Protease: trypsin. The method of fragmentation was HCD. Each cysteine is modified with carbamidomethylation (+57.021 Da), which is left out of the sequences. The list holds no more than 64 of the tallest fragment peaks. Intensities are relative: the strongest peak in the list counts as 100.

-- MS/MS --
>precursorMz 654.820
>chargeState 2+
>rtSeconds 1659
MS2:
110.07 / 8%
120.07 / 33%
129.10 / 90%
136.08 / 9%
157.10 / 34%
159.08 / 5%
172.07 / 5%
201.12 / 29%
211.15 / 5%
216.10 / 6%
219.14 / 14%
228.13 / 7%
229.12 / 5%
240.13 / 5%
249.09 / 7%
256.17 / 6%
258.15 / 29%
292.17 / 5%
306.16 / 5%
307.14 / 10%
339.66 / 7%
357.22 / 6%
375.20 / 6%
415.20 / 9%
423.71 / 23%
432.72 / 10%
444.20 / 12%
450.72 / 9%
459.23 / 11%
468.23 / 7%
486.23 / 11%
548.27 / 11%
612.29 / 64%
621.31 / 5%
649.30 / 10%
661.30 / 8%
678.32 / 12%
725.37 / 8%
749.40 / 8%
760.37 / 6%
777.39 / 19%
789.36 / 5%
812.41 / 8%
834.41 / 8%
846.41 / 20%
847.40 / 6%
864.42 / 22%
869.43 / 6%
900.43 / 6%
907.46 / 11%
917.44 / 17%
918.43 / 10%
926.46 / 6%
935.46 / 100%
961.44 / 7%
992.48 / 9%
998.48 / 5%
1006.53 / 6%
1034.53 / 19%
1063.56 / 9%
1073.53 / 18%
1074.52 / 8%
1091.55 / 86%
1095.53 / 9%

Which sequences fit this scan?
DLGPNSIPAHCK
Match probability: 0.99

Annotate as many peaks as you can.
307.14 (y2 +CK), 444.20 (y3 +H), 612.29 (y5 +PA), 725.37 (y6 +I), 812.41 (y7 +S), 926.46 (y8 +N), 229.12 (b2 +DL), 129.10 (y1-18), 777.39 (b8-17), 201.12 (a2), 258.15 (a3), 306.16 (internal PAH), 110.07 (immonium H)

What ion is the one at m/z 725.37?
m/z 725.37 is labelled y6, which refers to the last 6 residues (IPAHCK), charge 1+.

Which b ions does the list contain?
b2.